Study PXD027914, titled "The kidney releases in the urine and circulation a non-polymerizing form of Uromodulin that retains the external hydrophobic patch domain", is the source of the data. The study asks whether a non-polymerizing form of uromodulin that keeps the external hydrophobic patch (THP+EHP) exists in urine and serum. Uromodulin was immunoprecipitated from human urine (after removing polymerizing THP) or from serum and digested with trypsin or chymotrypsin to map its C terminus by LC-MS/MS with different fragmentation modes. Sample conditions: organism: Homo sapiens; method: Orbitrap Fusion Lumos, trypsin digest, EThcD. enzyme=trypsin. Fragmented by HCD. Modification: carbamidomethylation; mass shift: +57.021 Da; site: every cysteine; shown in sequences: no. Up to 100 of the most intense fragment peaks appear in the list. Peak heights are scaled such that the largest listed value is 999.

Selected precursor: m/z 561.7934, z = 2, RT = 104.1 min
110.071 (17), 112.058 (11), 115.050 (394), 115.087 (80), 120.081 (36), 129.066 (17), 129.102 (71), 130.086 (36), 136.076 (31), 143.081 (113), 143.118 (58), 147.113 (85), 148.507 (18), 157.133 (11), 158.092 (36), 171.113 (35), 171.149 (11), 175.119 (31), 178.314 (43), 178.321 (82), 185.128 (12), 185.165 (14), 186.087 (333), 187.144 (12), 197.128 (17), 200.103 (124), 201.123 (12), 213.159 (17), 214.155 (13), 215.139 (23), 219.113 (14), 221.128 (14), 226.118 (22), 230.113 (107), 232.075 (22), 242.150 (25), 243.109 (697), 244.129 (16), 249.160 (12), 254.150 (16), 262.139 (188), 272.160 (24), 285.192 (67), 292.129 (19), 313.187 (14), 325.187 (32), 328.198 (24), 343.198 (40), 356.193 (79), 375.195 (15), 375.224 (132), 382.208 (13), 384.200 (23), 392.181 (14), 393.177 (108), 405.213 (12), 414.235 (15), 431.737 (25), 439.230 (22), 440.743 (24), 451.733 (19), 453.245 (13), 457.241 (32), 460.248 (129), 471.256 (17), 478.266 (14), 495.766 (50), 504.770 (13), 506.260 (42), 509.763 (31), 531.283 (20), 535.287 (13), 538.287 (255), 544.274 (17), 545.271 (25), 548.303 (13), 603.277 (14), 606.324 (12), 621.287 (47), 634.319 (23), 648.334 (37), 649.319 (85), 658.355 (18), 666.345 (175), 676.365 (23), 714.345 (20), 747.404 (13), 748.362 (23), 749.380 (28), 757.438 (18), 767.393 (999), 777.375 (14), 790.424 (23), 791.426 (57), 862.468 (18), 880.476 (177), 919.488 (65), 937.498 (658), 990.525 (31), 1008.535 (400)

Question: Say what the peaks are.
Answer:
147.11,y1 +K
262.14,y2 +D
375.22,y3 +L
538.29,y4 +Y
666.35,y5 +Q
767.39,y6 +T
384.20,y6²⁺
880.48,y7 +L
440.74,y7²⁺
937.50,y8 +G
1008.54,y9 +A
504.77,y9²⁺
115.05,b1 +[Carbamyl]-A
186.09,b2 +A
243.11,b3 +G
356.19,b4 +L
457.24,b5 +T
748.36,b7 +QY
129.10,y1-H2O
130.09,y1-NH3
244.13,y2-H2O
648.33,y5-H2O
649.32,y5-NH3
749.38,y6-H2O
375.20,y6-H2O²⁺
862.47,y7-H2O
431.74,y7-H2O²⁺
919.49,y8-H2O
460.25,y8-H2O²⁺
990.53,y9-H2O
495.77,y9-H2O²⁺
439.23,b5-H2O
158.09,a2
328.20,a4
129.07,internal-AG
143.12,internal-GL-CO
171.11,internal-GL
187.14,internal-LT-CO
197.13,internal-LT-H2O
215.14,internal-LT
230.11,internal-TQ
242.15,internal-AGL
254.15,internal-GLT-H2O
272.16,internal-GLT
292.13,internal-QY
325.19,internal-LTQ-H2O
343.20,internal-LTQ
392.18,internal-YLD
393.18,internal-TQY
405.21,internal-QYL
506.26,internal-LTQY
136.08,imm Y

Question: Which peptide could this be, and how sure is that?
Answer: [Carbamyl]-AAGLTQYLDK
Chance of being right: 0.85
Lower-ranked matches: none of these (0.15)

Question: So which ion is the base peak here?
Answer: The signal at m/z 767.393 is annotated y6: the last 6 residues (TQYLDK), charge 1+.